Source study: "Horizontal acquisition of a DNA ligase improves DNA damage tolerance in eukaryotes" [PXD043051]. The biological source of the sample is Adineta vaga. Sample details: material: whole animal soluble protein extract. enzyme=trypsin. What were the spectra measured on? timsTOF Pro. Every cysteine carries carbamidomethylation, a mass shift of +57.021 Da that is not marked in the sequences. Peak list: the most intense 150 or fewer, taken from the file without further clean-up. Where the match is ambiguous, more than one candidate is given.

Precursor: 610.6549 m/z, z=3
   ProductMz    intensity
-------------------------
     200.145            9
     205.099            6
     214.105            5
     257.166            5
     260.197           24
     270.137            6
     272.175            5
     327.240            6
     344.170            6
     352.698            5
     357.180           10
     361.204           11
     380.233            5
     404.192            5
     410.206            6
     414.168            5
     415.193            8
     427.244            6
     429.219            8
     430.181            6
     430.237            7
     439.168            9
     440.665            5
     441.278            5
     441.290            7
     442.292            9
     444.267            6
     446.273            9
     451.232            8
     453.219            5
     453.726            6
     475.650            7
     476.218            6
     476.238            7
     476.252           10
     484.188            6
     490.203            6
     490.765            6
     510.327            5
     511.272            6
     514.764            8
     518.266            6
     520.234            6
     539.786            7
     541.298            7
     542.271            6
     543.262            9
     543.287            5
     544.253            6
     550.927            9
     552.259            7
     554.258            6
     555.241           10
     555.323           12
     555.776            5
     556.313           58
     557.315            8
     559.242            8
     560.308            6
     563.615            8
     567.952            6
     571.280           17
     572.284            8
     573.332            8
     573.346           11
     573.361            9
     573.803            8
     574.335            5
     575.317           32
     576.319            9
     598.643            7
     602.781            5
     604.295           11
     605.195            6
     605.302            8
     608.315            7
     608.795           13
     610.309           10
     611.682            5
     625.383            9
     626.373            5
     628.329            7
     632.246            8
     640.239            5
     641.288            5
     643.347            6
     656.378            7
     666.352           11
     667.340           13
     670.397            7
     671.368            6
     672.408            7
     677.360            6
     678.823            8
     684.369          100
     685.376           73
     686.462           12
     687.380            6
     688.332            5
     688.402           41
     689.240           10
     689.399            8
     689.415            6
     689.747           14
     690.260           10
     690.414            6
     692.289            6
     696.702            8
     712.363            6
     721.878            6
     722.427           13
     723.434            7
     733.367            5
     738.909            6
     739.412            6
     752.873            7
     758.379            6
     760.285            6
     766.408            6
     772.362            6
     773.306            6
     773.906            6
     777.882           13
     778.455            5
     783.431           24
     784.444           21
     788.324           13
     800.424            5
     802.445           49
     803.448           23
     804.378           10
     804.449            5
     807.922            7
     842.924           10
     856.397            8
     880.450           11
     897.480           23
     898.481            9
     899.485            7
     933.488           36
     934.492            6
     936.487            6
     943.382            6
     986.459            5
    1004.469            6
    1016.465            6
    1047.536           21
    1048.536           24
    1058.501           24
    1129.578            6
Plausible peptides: {"KQAIDQVNMNIEWIK": "99%"}
PTMs: none | Chemical formula: C81H132N22O24S | Theoretical neutral mass: 1828.9506 Da | Precursor mass error: -4.2 ppm | Bonds covered: 11 of 14 | Measured neutral mass: 1828.943 Da
Interpreted peaks: 260.20 y2; 446.27 y3; 575.32 y4; 688.40 y5; 802.45 y6; 933.49 y7; 1047.54 y8; 573.80 y9(2+); 257.17 b2; 441.29 b4; 556.31 b5; 684.37 b6; 783.43 b7; 897.48 b8; 514.76 b9(2+); 628.33 b11(2+); 670.40 y5-H2O; 671.37 y5-NH3; 784.44 y6-H2O; 1129.58 y9-NH3; 842.92 y14-NH3(2+); 666.35 b6-H2O; 667.34 b6-NH3; 766.41 b7-NH3; 880.45 b8-NH3; 656.38 a6; 357.18 int. IDQ; 557.32 b5 M+1; 576.32 y4 M+1; 685.38 b6 M+1; 803.45 y6 M+1; 804.45 y6 M+2; 898.48 b8 M+1; 899.49 b8 M+2; 934.49 y7 M+1; 1048.54 y8 M+1